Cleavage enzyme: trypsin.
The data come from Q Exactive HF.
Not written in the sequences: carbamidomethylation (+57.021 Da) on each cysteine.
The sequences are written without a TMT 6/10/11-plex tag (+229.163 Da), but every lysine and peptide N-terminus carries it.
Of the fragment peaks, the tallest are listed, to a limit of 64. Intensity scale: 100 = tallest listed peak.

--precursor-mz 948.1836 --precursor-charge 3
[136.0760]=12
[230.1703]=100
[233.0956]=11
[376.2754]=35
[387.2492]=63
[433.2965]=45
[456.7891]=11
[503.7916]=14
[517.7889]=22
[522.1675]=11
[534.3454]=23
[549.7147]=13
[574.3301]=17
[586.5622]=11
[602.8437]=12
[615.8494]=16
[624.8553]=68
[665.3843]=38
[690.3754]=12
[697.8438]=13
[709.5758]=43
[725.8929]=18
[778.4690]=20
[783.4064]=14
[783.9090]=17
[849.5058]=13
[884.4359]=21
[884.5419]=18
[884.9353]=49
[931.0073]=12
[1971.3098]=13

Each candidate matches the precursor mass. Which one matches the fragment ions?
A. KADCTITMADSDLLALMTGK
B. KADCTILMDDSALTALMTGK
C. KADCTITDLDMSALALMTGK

KADCTITMADSDLLALMTGK, option A. b and y ions matched in the spectrum: 14 for A, 9 for B and 10 for C.

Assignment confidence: secure
Annotated peaks:
- cleaved tag, 230.1703
- b7 2+, 624.8553
- b3 2+, 387.2492
- y2, 433.2965
- y4, 665.3843
- y1, 376.2754
- y3, 534.3454
- b5 2+, 517.7889
- b12 2+, 884.4359
- y5, 778.4690
- b9 2+, 725.8929
- b6 2+, 574.3301
- b10 2+ isotope, 783.9090
- b7-H2O 2+, 615.8494
- b10 2+, 783.4064
- y6, 849.5058
- b8 2+, 690.3754
- int. TM, 233.0956